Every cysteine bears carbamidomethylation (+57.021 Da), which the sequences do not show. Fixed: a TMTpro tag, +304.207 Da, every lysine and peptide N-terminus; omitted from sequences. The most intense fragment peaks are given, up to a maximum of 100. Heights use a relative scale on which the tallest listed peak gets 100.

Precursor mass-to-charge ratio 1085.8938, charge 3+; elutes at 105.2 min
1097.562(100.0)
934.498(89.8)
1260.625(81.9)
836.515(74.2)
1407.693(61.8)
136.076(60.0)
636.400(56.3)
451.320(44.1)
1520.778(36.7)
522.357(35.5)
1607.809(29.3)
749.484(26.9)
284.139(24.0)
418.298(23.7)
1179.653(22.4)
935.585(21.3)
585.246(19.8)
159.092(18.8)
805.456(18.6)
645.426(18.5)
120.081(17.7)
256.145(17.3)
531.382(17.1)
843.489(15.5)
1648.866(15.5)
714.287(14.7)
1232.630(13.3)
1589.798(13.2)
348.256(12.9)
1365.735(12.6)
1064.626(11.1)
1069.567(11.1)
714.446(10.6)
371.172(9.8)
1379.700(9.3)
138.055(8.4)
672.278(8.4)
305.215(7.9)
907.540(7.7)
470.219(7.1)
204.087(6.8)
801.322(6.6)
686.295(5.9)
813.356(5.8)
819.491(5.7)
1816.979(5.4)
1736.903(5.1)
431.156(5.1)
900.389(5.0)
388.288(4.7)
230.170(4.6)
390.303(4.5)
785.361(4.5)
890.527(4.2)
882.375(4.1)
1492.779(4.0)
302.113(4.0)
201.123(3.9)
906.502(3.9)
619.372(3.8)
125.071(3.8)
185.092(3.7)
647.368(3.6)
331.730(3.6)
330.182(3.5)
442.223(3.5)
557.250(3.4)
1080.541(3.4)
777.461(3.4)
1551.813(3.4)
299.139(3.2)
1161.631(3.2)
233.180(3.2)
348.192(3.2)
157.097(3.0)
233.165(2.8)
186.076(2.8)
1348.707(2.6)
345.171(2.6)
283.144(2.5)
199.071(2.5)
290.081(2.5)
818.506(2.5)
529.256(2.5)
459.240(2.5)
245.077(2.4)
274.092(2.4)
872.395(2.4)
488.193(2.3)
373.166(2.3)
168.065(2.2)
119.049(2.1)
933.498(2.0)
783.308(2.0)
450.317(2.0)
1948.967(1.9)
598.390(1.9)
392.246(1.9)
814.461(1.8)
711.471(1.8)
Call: ILNCEYYFISPWWDEVSLNAK
Match confidence: firm
Could also be: none close
Explained intensity: 86%; Bond coverage: 20 of 20; Protein: Calcium/calmodulin-dependent protein kinase type IV (Camk4, P13234); Location: 250-270; Taxon: Rattus norvegicus; Measured neutral mass: 3254.660 Da; Order not shown by the fragments: none
Fragment matches: 1097.562: b6 | 934.498: b5 | 1260.625: b7 | 836.515: y5 | 1407.693: b8 | 136.076: imm Y | 636.400: y3 | 451.320: y1 | 1520.778: b9 | 522.357: y2 | 1607.809: b10 | 749.484: y4 | 284.139: internal PW | 418.298: b1 | 1179.653: y8 | 935.585: y6 | 585.246: internal PWWD | 159.092: imm W | 805.456: b4 | 645.426: b3 | 120.081: imm F | 256.145: internal PW-28 | 531.382: b2 | 1648.866: y11 | 714.287: internal PWWDE | 1232.630: a7 | 1589.798: b10-18 | 1365.735: y9 | 1064.626: y7 | 1069.567: a6 | 371.172: internal SPW | 1379.700: a8 | 305.215: cleaved tag | 470.219: internal PWW | 813.356: internal PWWDEV | 819.491: y5-17 | 431.156: internal WDE | 390.303: a1 | 1492.779: a9 | 302.113: internal WD | 201.123: internal IS | 906.502: a5 | 619.372: y3-17 | 185.092: internal SP | 330.182: internal FIS-18 | 557.250: internal SPWW | 1080.541: b6-17 | 777.461: a4 | 1551.813: y10 | 348.192: internal FIS | 157.097: internal SP-28 | 1348.707: y9-17 | 345.171: internal WW-28 | 290.081: internal CE | 818.506: y5-18 | 245.077: internal DE | 488.193: internal WWD | 373.166: internal WW

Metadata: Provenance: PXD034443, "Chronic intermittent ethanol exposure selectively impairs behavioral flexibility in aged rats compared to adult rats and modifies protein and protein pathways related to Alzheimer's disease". The material is from Rattus norvegicus. The sample: material: hippocampus; time: aged (70 weeks old at start); tmt mix: ethanol gavage and water gavage rats; fraction: 12. Digestion enzyme: trypsin. Acquisition was done on Q Exactive HF.